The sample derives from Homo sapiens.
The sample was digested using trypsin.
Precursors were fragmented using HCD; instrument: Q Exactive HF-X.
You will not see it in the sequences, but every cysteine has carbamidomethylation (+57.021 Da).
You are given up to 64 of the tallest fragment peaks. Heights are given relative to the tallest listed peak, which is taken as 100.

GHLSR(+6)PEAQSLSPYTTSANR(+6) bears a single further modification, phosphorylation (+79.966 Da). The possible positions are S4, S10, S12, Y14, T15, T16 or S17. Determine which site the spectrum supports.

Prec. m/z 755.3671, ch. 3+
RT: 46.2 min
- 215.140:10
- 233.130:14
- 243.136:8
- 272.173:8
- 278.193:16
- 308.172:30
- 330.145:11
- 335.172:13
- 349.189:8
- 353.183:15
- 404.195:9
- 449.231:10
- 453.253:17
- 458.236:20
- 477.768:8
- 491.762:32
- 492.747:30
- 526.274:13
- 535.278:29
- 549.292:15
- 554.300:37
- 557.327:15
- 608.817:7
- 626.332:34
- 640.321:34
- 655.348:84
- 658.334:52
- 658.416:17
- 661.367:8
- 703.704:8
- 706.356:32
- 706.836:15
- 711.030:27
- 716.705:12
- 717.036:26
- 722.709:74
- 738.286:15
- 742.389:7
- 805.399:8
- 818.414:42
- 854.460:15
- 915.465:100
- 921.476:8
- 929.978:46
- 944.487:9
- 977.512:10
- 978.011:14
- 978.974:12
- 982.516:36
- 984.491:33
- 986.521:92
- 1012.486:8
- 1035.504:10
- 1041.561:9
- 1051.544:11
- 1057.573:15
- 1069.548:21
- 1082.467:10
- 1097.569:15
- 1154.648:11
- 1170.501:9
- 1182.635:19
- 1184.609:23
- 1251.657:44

S12 bears the modification, and the peptide is GHLSR(+6)PEAQSLS(ph)PYTTSANR(+6). It is S12, and not S10, that fits b(10)++ at 535.278, b(10) at 1069.548 and b(11) at 1182.635. Evidence: y(8)++ at 458.236, y(7) at 818.414 and y(8) at 915.465. Fits S12. Does not fit Y14. With the modification on S12 there is a fit to y(6) at 655.348, y(7) at 818.414 and y(8) at 915.465; with it on T15 there is not.

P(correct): 99%
Matched peaks: 453.253 [y(4)], 554.300 [y(5)], 655.348 [y(6)], 818.414 [y(7)], 915.465 [y(8)], 458.236 [y(8)++], 1082.467 [y(9)], 978.974 [y(17)++], 1035.504 [y(18)++], 308.172 [b(3)], 557.327 [b(5)], 854.460 [b(8)], 982.516 [b(9)], 491.762 [b(9)++], 1069.548 [b(10)], 535.278 [b(10)++], 1182.635 [b(11)], 349.189 [y(3)-NH3], 449.231 [y(8)-H2O++], 984.491 [y(9)-H3PO4], 492.747 [y(9)-H3PO4++], 1097.569 [y(10)-H3PO4], 549.292 [y(10)-H3PO4++], 1184.609 [y(11)-H3PO4], 805.399 [y(15)-H3PO4++], 929.978 [y(17)-H3PO4++], 986.521 [y(18)-H3PO4++], 1051.544 [b(10)-H2O], 526.274 [b(10)-H2O++], 1251.657 [b(12)-H3PO4], 626.332 [b(12)-H3PO4++], 1041.561 [a(10)], 722.709 [precursor-H3PO4+++]